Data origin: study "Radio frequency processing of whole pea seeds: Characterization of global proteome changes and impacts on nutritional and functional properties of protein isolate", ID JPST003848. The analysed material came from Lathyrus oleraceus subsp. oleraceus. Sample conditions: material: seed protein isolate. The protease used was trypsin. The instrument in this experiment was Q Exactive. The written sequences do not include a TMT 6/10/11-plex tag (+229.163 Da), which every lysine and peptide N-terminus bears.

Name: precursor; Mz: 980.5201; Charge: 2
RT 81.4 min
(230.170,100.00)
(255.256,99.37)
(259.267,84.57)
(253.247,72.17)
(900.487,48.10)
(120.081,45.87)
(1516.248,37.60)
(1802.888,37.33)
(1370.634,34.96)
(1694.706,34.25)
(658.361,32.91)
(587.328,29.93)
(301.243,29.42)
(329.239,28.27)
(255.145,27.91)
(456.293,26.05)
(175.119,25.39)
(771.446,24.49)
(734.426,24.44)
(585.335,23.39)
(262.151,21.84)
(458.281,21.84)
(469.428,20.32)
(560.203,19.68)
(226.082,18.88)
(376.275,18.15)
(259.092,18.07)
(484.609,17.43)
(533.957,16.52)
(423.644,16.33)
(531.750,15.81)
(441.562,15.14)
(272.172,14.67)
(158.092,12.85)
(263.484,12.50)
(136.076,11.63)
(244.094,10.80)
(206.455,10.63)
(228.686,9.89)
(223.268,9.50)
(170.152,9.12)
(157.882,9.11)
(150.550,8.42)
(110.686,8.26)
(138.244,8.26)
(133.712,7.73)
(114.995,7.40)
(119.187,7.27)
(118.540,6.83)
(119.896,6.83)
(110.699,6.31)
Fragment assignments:
mz,ion
175.119,y1
272.172,y2
456.293,y4
585.335,y5
329.239,b1
458.281,b2
587.328,b3
658.361,b4
771.446,b5
900.487,b6
158.092,y1-17
255.145,y2-17
301.243,a1
120.081,F immonium
230.170,cleaved tag
Potential peptides: {"VEEALEFAQEELAPR": "secure"}
Molecular formula: C84[13C]4H139N20[15N]O29
Theoretical neutral mass: 1959.0152 Da
Precursor error: +5.3 ppm
Matched intensity: 39%
Cleavages seen: 10 of 14
From protein: Glucose-induced degradation complex subunit (KIW84_015492, A0A9D5BQH2)
Protein positions: 132-146
Order not fixed by the main ion series: F7-E10, L12-A13